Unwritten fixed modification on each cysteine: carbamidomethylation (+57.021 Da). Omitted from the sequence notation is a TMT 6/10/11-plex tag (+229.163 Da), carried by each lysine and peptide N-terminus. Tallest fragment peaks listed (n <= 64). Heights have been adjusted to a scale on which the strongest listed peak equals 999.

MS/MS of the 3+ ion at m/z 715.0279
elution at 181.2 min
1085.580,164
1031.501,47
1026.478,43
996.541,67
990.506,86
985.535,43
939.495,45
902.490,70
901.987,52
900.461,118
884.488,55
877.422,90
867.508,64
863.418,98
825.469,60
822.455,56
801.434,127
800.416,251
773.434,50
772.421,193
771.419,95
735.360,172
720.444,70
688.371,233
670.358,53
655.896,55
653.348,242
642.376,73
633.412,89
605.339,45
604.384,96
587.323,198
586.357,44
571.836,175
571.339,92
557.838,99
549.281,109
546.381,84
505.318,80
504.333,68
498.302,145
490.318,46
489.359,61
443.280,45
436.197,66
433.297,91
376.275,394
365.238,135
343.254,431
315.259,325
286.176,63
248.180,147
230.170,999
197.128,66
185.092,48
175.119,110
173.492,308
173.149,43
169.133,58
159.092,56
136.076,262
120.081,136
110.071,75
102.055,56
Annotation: 102.055: imm. E, 136.076: imm. Y, 159.092: imm. W, 175.119: y(1), 230.170: intact tag, 436.197: y(3), 549.281: y(4), 587.323: b(3), 670.358: b(4)-H2O, 688.371: b(4), 735.360: y(5), 863.418: y(6), 884.488: b(6)-H2O, 985.535: b(7)-H2O, 1026.478: y(7)
Peptide candidates:
1. ELDTLTTNYQWLCTR 98%
PTMs: only the fixed ones
Chemical formula: C91[13C]4H148N23[15N]O30S
Monoisotopic mass: 2142.0618 Da
Precursor error: +0.0 ppm
Matched intensity: 31%
Cleavages seen: 8 of 14
Neutral mass: 2142.062 Da

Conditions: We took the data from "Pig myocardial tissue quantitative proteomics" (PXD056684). Species of origin: Sus scrofa domesticus. The sample: strain: Large White; material: myocardial tissue. The enzyme used for digestion was trypsin. Precursors were fragmented using HCD; instrument: Orbitrap Fusion.